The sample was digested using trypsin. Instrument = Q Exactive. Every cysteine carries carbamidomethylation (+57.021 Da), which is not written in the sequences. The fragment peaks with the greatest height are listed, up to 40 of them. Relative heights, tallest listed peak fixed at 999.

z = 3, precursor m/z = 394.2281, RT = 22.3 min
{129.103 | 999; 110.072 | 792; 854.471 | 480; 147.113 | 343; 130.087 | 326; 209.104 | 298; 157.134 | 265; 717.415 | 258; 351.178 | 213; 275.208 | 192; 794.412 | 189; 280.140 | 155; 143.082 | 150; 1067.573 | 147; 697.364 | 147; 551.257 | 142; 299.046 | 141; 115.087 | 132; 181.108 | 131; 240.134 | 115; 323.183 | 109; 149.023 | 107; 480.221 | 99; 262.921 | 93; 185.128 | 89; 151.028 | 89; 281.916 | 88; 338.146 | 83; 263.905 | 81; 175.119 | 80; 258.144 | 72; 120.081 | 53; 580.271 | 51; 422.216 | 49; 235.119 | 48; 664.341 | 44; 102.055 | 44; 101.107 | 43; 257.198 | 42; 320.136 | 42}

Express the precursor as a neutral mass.
The neutral mass is 1179.662 Da, from (m/z − 1.00728) × 3.

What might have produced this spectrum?
LAAAHAEIEKK, probability 99%

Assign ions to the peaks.
y1 147.113 | y2 275.208 | y6 717.415 | y7 854.471 | b2 185.128 | b7 664.341 | y1-H2O 129.103 | y1-NH3 130.087 | y2-H2O 257.198 | a2 157.134 | int(AA-CO) 115.087 | int(AA) 143.082 | int(AH-CO) 181.108 | int(AH) 209.104 | int(EK-H2O) 240.134 | int(EK) 258.144 | int(AAH) 280.140 | int(HAE-H2O) 320.136 | int(HAE) 338.146 | int(AAAH) 351.178 | imm K 101.107 | imm E 102.055 | imm H 110.072

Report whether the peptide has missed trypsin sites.
1 missed, following K10.

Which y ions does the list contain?
y1, y2, y6 and y7.